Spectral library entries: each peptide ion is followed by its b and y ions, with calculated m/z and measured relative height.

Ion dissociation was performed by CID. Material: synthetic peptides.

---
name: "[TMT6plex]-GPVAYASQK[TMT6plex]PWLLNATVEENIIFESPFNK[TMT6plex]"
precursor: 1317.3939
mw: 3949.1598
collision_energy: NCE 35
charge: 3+
Mz: [490.319,680.903,717.413,734.440,788.450,821.472,822.469,879.011,935.553,950.514,992.575,1003.541,1028.093,1078.617,1097.583,1128.151,1192.673,1210.667,1247.165,1257.194,1323.751,1360.799,1370.757,1427.299,1437.794,1474.320,1500.834,1538.350,1565.355,1566.837,1581.866,1608.871,1617.384,1643.931,1695.879,1698.916,1757.015,1787.953,1794.948,1870.099,1895.995,1967.032]
h: [5,10,10,33,5,38,19,24,24,19,33,10,29,19,52,29,43,52,5,33,10,29,100,52,19,5,14,5,76,29,10,19,10,5,29,10,14,24,10,5,19,5]
ion: ["y2","b9^2","b5","y4","b6","y5","b11^2","b12^2","b13^2","y6","b14^2","b8","b15^2","b16^2","y7","b17^2","b18^2","y8","y19^2","b19^2","y9","b9","b21^2","b22^2","y10","y21^2","b23^2","y22^2","b24^2","y11","y23^2","b25^2","y24^2","b11","y12","y25^2","b12","b28^2","y13","b13","y14","y15"]

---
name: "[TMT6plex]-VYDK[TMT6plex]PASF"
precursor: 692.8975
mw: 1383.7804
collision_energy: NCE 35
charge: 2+
Mz: [329.239,421.208,482.797,492.302,528.782,531.323,566.842,607.329,610.358,778.466,893.493,964.587,1056.556]
h: [14,2,29,7,1,4,23,100,26,86,7,6,23]
ion: ["b1","y4","b4^2","b2","y7^2","b5^2","b6^2","b3","b7^2","y5","y6","b4","y7"]

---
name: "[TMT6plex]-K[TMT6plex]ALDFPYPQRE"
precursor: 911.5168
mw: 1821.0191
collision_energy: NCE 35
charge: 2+
Mz: [529.273,587.428,647.384,658.465,692.336,771.549,789.389,837.990,886.576,936.457,1033.645,1051.484,1164.568,1235.605,1293.761]
h: [3,7,3,3,1,4,10,11,100,90,5,2,2,4,7]
ion: ["y4","b1","b7^2","b2","y5","b3","y6","b10^2","b4","y7","b5","y8","y9","y10","b7"]

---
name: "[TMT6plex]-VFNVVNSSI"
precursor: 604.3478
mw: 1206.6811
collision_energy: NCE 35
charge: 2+
Mz: [219.134,306.166,329.239,420.209,476.307,519.277,590.350,689.418,788.487,902.530,989.562,1076.594]
h: [12,8,8,25,8,21,12,58,100,38,29,4]
ion: ["y2","y3","b1","y4","b2","y5","b3","b4","b5","b6","b7","b8"]

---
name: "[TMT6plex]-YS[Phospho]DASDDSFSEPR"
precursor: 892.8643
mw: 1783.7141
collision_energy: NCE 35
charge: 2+
Mz: [272.172,393.234,401.214,476.704,488.246,555.739,560.232,613.252,635.315,675.259,696.751,722.347,746.296,833.328,837.374,948.355,952.401,1039.433,1063.382,1110.470,1150.414,1225.497,1297.482,1392.495,1513.557,1610.610]
h: [25,10,3,1,5,1,9,2,6,40,2,100,13,6,57,24,10,17,39,88,3,33,1,2,13,2]
ion: ["y2","b1","y3","y8^2","y4","y10^2","b2","y11^2","y5","b3","y12^2","y6","b4","b5","y7","b6","y8","y9","b7","y10","b8","y11","b9","y12","b11","b12"]

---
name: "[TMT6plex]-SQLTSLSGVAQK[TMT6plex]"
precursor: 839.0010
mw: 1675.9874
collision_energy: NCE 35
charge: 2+
Mz: [317.202,376.276,445.261,504.334,509.808,558.345,560.332,575.371,616.874,659.393,674.440,731.461,746.425,818.493,859.509,931.577,946.541,1003.562,1018.609,1102.631,1119.657,1173.668,1232.741,1301.726,1360.800]
h: [16,53,36,29,2,60,2,80,2,43,18,59,42,100,45,31,46,22,53,55,70,38,27,47,15]
ion: ["b1","y1","b2","y2","y8^2","b3","y9^2","y3","y10^2","b4","y4","y5","b5","y6","b6","y7","b7","b8","y8","b9","y9","b10","y10","b11","y11"]

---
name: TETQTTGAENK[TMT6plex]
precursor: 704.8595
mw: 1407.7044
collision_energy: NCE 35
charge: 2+
Mz: [231.098,332.145,374.214,376.276,424.737,460.204,475.261,490.319,539.291,561.251,589.814,619.361,654.336,662.299,690.398,719.321,747.420,790.358,848.468,919.400,949.515,1033.443,1077.574,1178.621]
h: [3,2,5,20,2,8,8,47,19,25,81,62,6,26,32,3,100,15,60,19,51,15,6,3]
ion: ["b2","b3","y5^2","y1","y6^2","b4","y7^2","y2","y8^2","b5","y9^2","y3","y10^2","b6","y4","b7","y5","b8","y6","b9","y7","b10","y8","y9"]

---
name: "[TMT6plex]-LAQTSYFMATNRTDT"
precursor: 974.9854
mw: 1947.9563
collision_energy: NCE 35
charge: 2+
Mz: [343.254,414.291,542.350,606.284,643.398,704.314,707.332,730.430,778.369,803.862,807.419,857.943,893.493,909.409,915.456,1040.561,1056.478,1171.602,1219.541,1242.639,1306.573,1343.687,1407.621,1535.679,1606.717]
h: [6,5,6,1,4,1,2,5,3,1,8,2,10,7,100,8,4,5,3,5,5,2,4,3,6]
ion: ["b1","b2","b3","y5","b4","y12^2","y6","b5","y7","y14^2","b12^2","b13^2","b6","y8","b14^2","b7","y9","b8","y10","b9","y11","b10","y12","y13","y14"]

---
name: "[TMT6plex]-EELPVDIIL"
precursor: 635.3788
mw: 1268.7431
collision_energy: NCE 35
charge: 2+
Mz: [245.186,601.339,669.418,912.488,1025.572]
h: [27,18,9,36,100]
ion: ["y2","b3","y6","b6","b7"]

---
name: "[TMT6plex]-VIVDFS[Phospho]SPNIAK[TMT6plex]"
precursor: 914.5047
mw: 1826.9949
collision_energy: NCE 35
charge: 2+
Mz: [329.239,376.276,442.323,447.313,513.265,541.391,560.397,586.799,644.313,656.418,674.440,693.847,750.389,771.493,803.486,858.525,970.485,1025.523,1057.517,1154.570,1172.591,1268.613,1287.618,1381.697,1386.687,1452.734,1499.771]
h: [20,44,31,19,4,24,11,13,6,84,10,4,9,51,25,100,1,13,5,2,23,4,12,9,7,16,4]
ion: ["b1","y1","b2","y2","y7^2","b3","y3","y8^2","y9^2","b4","y4","y10^2","y11^2","y5","b5","y6","b6","y7","b7","b8","y8","b9","y9","b10","y10","b11","y11"]

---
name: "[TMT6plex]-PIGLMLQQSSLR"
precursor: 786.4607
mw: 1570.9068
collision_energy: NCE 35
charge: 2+
Mz: [288.203,327.223,375.235,416.238,440.307,462.267,497.328,538.300,566.811,590.326,610.413,623.353,718.384,741.453,831.468,854.537,962.509,982.596,1075.593,1110.654,1132.614,1197.686,1245.698,1284.718,1397.802]
h: [3,2,6,4,31,9,40,2,2,17,49,5,25,81,38,51,51,38,29,21,100,13,21,10,18]
ion: ["y2","b1","y3","y7^2","b2","y4","b3","y9^2","y10^2","y5","b4","y11^2","y6","b5","y7","b6","y8","b7","y9","b8","y10","b9","y11","b10","b11"]

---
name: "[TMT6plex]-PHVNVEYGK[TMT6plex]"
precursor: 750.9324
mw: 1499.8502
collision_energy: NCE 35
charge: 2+
Mz: [376.276,433.297,464.282,519.295,534.787,563.350,587.825,596.361,677.393,725.403,776.462,824.472,905.504,938.514,1037.583,1068.568,1125.589,1174.642]
h: [11,21,50,3,2,48,2,55,41,43,25,28,44,100,40,13,8,14]
ion: ["y1","y2","b2","y7^2","b7^2","b3","y8^2","y3","b4","y4","b5","y5","b6","y6","y7","b7","b8","y8"]

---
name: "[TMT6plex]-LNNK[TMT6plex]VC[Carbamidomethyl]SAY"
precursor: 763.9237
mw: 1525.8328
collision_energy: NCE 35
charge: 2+
Mz: [343.254,457.297,464.803,500.181,514.337,571.340,592.800,594.352,599.249,637.868,673.387,928.598,956.507,1027.666,1070.550,1184.593,1187.697]
h: [9,5,19,14,31,7,6,40,4,77,100,8,7,9,9,20,2]
ion: ["b1","b2","b4^2","y4","b5^2","b3","y8^2","b6^2","y5","b7^2","b8^2","b4","y6","b5","y7","y8","b6"]

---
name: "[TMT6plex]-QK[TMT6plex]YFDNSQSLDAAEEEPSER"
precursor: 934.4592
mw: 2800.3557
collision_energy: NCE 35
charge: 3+
Mz: [358.229,439.779,488.246,513.313,570.826,617.289,627.848,671.364,715.487,735.393,746.332,778.909,835.451,875.374,878.550,892.965,946.411,964.002,1017.448,1025.618,1028.523,1093.044,1132.475,1140.645,1157.566,1222.574,1245.559,1254.688,1314.129,1332.591,1341.720,1460.650,1469.779,1547.682,1661.725,1776.752]
h: [4,3,23,4,71,12,9,6,2,25,11,27,11,13,2,100,13,18,37,3,19,17,18,9,35,4,8,2,6,11,1,1,1,2,11,1]
ion: ["b1","b3^2","y4","b4^2","b5^2","y5","b6^2","b7^2","b2","b8^2","y6","b9^2","b10^2","y7","b3","b11^2","y8","b13^2","y9","b4","b14^2","b15^2","y10","b5","b16^2","y19^2","y11","b6","b19^2","y12","b7","y13","b8","y14","y15","y16"]